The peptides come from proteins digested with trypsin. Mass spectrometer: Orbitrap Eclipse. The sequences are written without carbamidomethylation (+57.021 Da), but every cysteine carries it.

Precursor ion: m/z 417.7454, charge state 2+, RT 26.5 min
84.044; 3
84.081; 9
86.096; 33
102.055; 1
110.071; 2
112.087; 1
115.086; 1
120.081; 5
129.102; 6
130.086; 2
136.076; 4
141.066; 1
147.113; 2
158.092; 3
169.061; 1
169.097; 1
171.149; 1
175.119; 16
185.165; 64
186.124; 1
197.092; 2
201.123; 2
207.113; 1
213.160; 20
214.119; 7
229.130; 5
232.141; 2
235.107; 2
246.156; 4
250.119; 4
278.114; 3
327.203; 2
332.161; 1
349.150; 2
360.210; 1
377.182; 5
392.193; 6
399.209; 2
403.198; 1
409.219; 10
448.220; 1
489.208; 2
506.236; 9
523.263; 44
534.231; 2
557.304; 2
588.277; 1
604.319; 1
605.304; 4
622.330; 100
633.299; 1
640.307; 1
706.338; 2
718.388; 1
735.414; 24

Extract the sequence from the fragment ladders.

For precursor m/z 417.7454 and charge 2+: neutral mass 833.476 Da.

y ions read from the C-terminal end; the starting point is water plus a proton (19.018):
y1 175.119: +156.101 = R
y2 246.156: +71.037 = A
y3 409.219: +163.063 = Y
y4 523.263: +114.044 = N
y5 622.330: +99.067 = V
y6 735.414: +113.084 = L/I
From the last y ion to the whole peptide (MH+): 99.07 = V

The peptide assignment is VLVNYAR, for which the calculated mass is 833.476 Da. These steps cannot tell L from I.

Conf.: 0.99
Peak annotations: 86.10 imm(L/I), 112.09 imm(R-NH3), 136.08 imm(Y), 158.09 y1-NH3, 175.12 y1, 185.17 a2, 186.12 internal VN-CO, 207.11 internal YA-CO, 213.16 b2, 214.12 internal VN, 229.13 y2-NH3, 235.11 internal YA, 246.16 y2, 250.12 internal NY-CO, 278.11 internal NY, 327.20 internal LVN, 349.15 internal NYA, 377.18 internal VNY, 392.19 y3-NH3, 409.22 y3, 448.22 internal VNYA, 506.24 y4-NH3, 523.26 y4, 605.30 y5-NH3, 622.33 y5, 718.39 y6-NH3, 735.41 y6